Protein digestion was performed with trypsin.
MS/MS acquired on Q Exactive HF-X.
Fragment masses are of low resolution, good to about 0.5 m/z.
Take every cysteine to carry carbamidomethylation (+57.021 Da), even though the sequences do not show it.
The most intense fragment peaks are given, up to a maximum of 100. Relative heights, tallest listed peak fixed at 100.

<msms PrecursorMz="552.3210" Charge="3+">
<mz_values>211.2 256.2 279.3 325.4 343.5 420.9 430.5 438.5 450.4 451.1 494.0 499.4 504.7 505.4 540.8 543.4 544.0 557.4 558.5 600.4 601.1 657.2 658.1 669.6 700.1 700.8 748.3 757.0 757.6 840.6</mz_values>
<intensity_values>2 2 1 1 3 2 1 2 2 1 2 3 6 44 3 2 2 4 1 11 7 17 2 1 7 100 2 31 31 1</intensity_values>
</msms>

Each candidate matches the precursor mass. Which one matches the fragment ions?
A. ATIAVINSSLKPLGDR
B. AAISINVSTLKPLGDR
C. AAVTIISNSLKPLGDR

Answer B: AAISINVSTLKPLGDR. Series b and y, matched ions: 5 for A, 12 for B and 7 for C.

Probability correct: 99%
What each peak is: 256.2 b3; 450.4 y8^2+; 505.4 y14^3+; 557.4 y5; 558.5 y5 isotope; 600.4 y11^2+; 657.2 y12^2+; 700.8 y13^2+; 757.0 y14^2+